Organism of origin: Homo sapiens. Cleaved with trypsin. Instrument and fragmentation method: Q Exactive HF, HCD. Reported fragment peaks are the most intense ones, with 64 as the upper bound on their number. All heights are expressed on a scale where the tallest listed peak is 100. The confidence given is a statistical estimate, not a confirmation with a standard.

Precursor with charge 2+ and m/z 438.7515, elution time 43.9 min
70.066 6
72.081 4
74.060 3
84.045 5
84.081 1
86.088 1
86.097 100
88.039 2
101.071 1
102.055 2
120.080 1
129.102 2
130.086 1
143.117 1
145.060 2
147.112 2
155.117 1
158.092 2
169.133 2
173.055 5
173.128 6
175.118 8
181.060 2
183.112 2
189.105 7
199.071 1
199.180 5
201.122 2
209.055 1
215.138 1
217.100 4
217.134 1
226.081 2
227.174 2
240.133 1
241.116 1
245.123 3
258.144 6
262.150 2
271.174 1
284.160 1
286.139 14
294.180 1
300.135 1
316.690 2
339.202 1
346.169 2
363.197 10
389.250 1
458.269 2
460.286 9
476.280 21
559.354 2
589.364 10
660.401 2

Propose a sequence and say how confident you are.
LCTVATLR
Posterior probability: 99%
Could also be: none close

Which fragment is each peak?
72.081 V immonium; 74.060 T immonium; 86.097 L/I immonium; 158.092 y1-NH3; 173.128 int. TV-CO; 175.118 y1; 183.112 int. TV-H2O; 189.105 a2; 201.122 int. TV; 215.138 int. TL; 217.100 b2; 271.174 y2-NH3; 300.135 b3-H2O; 389.250 y3; 460.286 y4; 559.354 y5; 660.401 y6
Likely co-fragmented peptide: DGLILTSR, 2+, precursor 437.75. Ions: 173.055 b2; 262.150 y2; 286.139 b3; 363.197 y3; 476.280 y4; 589.364 y5